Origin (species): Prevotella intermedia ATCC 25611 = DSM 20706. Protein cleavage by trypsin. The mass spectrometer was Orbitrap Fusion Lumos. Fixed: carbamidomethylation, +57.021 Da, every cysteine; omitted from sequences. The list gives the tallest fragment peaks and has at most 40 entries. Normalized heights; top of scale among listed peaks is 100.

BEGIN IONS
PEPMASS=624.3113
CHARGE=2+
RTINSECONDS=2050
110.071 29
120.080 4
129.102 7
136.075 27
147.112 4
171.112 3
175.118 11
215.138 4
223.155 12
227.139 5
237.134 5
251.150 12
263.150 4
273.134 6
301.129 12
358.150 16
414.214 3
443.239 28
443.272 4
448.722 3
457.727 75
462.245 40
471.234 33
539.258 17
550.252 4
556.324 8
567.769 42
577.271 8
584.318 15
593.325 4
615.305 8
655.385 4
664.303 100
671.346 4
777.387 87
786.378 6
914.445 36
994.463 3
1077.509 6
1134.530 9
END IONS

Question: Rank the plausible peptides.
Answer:
1. IGYHISDWTR | confident

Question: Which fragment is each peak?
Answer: 110.071 -> imm(H) | 136.075 -> imm(Y) | 171.112 -> b2 | 175.118 -> y1 | 223.155 -> int(HI-CO) | 251.150 -> int(HI) | 273.134 -> int(YH-CO) | 301.129 -> int(YH) | 358.150 -> int(GYH) | 414.214 -> int(YHI) | 443.239 -> a4 | 448.722 -> y7-H2O++ | 457.727 -> y7++ | 462.245 -> y3 | 471.234 -> b4 | 539.258 -> y8++ | 556.324 -> a5 | 567.769 -> y9++ | 577.271 -> y4 | 584.318 -> b5 | 615.305 -> precursor-H2O++ | 664.303 -> y5 | 671.346 -> b6 | 777.387 -> y6 | 786.378 -> b7 | 914.445 -> y7 | 1077.509 -> y8 | 1134.530 -> y9

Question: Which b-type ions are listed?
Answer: b2, b4, b5, b6 and b7.

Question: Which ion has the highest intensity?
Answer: m/z 664.303 represents y5, namely the last 5 residues (SDWTR), charge 1+.

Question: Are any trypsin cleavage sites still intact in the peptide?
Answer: Count: 0.